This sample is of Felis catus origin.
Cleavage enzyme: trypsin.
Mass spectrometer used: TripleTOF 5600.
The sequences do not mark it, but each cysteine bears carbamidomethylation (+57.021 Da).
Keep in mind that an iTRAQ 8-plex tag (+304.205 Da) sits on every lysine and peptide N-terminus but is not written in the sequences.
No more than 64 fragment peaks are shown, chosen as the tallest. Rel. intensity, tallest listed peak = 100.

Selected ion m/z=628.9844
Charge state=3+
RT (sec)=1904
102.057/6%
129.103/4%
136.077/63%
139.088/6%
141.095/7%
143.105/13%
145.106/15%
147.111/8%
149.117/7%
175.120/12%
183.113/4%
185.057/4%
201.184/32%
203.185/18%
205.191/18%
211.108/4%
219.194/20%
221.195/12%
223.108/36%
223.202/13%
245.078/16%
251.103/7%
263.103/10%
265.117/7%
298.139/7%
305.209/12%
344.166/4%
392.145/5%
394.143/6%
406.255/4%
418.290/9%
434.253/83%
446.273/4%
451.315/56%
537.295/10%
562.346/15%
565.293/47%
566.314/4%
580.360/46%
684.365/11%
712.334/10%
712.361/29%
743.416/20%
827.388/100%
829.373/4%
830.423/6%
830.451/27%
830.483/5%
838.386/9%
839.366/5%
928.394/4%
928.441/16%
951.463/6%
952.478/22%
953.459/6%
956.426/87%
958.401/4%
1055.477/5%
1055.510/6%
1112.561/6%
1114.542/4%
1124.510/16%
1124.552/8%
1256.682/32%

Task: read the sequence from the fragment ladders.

Neutral mass 1883.931 Da (precursor m/z 628.9844, 3+).

y series, reading in from the C-terminus, initial value water plus a proton (19.018):
y1 451.315: +432.297 = K(+304.21)
y2 580.360: +129.045 = E
y3 743.416: +163.056 = Y
y4 830.451: +87.035 = S
Remainder from the last y ion to MH+: 1054.49 = a stretch of undetermined residues

Series: b; read from: N-terminus; start: a proton (1.007):
b1 434.253: +433.246 = E with the terminal +304.21
b2 565.293: +131.040 = M
b3 712.361: +147.068 = F
b4 827.388: +115.027 = D
b5 956.426: +129.038 = E

Between the cleavages of b 956.426 and y 830.451, by the precursor mass: 99.07 = V

The peptide assignment is EMFDEVSYEK, for which the calculated mass is 1883.944 Da.

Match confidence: 99%
Fragment annotation:
m/z 136.077: imm. Y
m/z 223.108: SY-CO internal
m/z 251.103: SY internal
m/z 263.103: FD internal
m/z 305.209: cleaved tag
m/z 392.145: FDE internal
m/z 394.143: MFD internal
m/z 406.255: a1
m/z 434.253: b1
m/z 451.315: y1
m/z 537.295: a2
m/z 562.346: y2-H2O
m/z 565.293: b2
m/z 580.360: y2
m/z 684.365: a3
m/z 712.361: b3
m/z 743.416: y3
m/z 827.388: b4
m/z 830.451: y4
m/z 956.426: b5
m/z 1124.510: b7-H2O